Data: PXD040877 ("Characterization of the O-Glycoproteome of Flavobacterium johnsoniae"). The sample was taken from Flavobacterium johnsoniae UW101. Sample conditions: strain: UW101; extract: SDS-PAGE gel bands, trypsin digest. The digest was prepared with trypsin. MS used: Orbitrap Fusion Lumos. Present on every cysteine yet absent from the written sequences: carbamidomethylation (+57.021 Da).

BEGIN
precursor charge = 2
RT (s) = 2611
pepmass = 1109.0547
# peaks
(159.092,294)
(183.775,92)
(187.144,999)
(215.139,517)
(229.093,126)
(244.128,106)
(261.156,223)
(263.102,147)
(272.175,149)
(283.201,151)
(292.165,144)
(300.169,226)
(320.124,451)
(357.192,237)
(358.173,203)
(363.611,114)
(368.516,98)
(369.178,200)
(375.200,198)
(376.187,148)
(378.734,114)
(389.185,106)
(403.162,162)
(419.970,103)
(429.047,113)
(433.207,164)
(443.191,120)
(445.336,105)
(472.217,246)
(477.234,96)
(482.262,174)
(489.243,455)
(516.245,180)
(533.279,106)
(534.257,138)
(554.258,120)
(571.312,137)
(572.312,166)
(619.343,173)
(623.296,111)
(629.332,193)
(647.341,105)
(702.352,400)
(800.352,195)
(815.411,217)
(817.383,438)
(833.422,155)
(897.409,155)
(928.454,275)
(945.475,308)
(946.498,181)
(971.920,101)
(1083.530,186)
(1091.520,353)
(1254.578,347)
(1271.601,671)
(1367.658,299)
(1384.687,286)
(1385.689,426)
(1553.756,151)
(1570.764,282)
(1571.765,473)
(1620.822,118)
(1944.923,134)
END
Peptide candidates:
* TLFDGLWLYYKDNVNNNK | near certain, 99%
Modifications: none
Formula: C103H149N25O30
Share of listed intensity explained: 77%
Cleavages seen: 13 of 17
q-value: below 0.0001
Protein's organism: Flavobacterium johnsoniae
Neutral mass: 2216.095 Da
Residues whose order the peaks leave open: T1-L2, N13-V14, N17-K18
Identified fragments: 261.156 -> y2 | 375.200 -> y3 | 489.243 -> y4 | 702.352 -> y6 | 817.383 -> y7 | 945.475 -> y8 | 1271.601 -> y10 | 1384.687 -> y11 | 1570.764 -> y12 | 928.454 -> y15 2+ | 215.139 -> b2 | 477.234 -> b4 | 534.257 -> b5 | 647.341 -> b6 | 833.422 -> b7 | 946.498 -> b8 | 244.128 -> y2-NH3 | 358.173 -> y3-NH3 | 472.217 -> y4-NH3 | 800.352 -> y7-NH3 | 1091.520 -> y9-NH3 | 1254.578 -> y10-NH3 | 1367.658 -> y11-NH3 | 516.245 -> b5-H2O | 629.332 -> b6-H2O | 187.144 -> a2 | 619.343 -> a6 | 229.093 -> internal NN | 263.102 -> internal FD | 272.175 -> internal LW-CO | 292.165 -> internal YK | 300.169 -> internal LW | 320.124 -> internal FDG | 357.192 -> internal GLW | 376.187 -> internal LFD | 433.207 -> internal LFDG | 443.191 -> internal DNVN | 159.092 -> W immonium | 1385.689 -> y11 iso1 | 1571.765 -> y12 iso1